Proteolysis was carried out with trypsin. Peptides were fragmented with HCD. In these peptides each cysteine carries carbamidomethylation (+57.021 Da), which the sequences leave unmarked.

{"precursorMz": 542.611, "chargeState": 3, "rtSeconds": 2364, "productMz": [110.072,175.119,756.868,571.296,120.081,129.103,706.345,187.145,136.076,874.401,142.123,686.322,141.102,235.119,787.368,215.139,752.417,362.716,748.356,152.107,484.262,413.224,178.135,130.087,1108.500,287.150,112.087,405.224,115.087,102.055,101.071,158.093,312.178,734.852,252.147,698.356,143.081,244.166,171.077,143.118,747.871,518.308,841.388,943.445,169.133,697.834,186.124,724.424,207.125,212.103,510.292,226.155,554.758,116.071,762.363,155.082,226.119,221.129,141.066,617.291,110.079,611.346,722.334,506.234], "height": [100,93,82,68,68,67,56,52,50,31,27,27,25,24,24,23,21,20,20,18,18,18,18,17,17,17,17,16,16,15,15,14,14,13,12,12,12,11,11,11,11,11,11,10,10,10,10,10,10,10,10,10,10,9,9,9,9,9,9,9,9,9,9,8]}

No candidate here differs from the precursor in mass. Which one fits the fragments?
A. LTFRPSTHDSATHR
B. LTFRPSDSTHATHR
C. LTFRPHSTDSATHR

C

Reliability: secure, 99%
What each peak is:
- y1+, 175.12
- y2+, 312.18
- y3+, 413.22
- y4+, 484.26
- y5+, 571.30
- y6+, 686.32
- y7+, 787.37
- y8+, 874.40
- y9++, 506.23
- y10++, 554.76
- y12++, 706.35
- y13++, 756.87
- b2+, 215.14
- b4+, 518.31
- b6+, 752.42
- y1-NH3+, 158.09
- y12-NH3++, 697.83
- y13-H2O++, 747.87
- y13-NH3++, 748.36
- a2+, 187.15
- a6+, 724.42
- int PH-CO, 207.13
- int PH, 235.12
- int TFR, 405.22
- imm H, 110.07
- imm R-NH3, 112.09
- imm F, 120.08